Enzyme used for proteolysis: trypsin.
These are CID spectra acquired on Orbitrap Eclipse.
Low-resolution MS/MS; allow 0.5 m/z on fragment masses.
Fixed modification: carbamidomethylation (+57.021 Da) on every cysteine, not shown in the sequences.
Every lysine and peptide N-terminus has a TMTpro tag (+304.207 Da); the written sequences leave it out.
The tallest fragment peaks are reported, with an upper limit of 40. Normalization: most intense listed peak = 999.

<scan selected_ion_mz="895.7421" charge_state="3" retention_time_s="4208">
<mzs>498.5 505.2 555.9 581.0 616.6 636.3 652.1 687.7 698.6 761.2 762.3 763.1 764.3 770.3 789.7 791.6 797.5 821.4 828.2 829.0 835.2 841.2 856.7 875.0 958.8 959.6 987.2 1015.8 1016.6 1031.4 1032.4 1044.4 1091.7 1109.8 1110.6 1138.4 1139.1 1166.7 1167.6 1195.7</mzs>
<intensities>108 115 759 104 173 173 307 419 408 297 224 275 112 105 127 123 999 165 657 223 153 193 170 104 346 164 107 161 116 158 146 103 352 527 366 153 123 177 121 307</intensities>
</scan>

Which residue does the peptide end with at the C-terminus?
Phenylalanine, written F.

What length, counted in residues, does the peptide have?
Residues: 22.

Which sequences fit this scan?
EEKDPGMGAMGGM[+15.9949]GGGMGGGMF
Conf.: 95%

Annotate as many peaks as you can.
* 770.3 = y9
* 1031.4 = y12 +GGM[+15.9949]
* 498.5 = b3++ +EEK
* 555.9 = b4++ +D
* 698.6 = b7++ +PGM
* 828.2 = b10++ +GAM
* 856.7 = b11++ +G
* 958.8 = b13++ +GM[+15.9949]
* 987.2 = b14++ +G
* 1015.8 = b15++ +G
* 1044.4 = b16++ +G
* 1109.8 = b17++ +M
* 1138.4 = b18++ +G
* 1166.7 = b19++ +G

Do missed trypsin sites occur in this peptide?
Yes, 1; the enzyme did not cut after K3.

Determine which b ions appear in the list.
b3, b4, b7, b10, b11, b13, b14, b15, b16, b17, b18 and b19.

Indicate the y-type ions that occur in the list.
y9 and y12.

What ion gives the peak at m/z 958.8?
The ion b13++ accounts for m/z 958.8: the first 13 residues (EEKDPGMGAMGGM), charge 2+.